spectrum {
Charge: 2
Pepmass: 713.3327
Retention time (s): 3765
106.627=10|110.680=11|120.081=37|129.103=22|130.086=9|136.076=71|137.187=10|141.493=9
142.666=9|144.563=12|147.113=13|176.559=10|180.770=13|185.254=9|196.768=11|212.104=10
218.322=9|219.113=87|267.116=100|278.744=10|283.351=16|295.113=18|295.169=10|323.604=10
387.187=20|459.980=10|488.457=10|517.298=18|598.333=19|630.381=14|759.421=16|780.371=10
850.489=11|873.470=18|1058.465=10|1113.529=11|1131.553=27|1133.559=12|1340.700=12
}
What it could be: {"YMEENELLQEK": "confident"}
Mods: none
Molecular formula: C61H96N14O23S
Monoisotopic mass: 1424.6493 Da
Precursor error: +1.1 ppm
Explained intensity: 46%
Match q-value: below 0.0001
Source protein: Endoplasmic reticulum transmembrane protein (bcap31, A0A8P4G088)
Location: 149-159
Species: Dicentrarchus labrax
Precursor neutral mass: 1424.651 Da
Fragment assignments:
- a2, 267.116
- immonium Y, 136.076
- y9, 1131.553
- y1-H2O, 129.103
- y3-NH3, 387.187
- y7, 873.470
- b2, 295.113
- y4, 517.298
- y6, 759.421
- y5, 630.381
- y1, 147.113
- y1-NH3, 130.086

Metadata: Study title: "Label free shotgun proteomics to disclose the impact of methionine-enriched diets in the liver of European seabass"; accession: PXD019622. Sample source (organism): Dicentrarchus labrax. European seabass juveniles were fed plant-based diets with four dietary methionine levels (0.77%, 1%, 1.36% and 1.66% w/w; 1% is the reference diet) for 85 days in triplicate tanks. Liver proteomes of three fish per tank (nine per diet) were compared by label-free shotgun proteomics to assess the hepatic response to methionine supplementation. Sample conditions: material: liver; time: 85 days of feeding. Proteins were subjected to digestion with trypsin. Measurements were performed with Q Exactive as the instrument.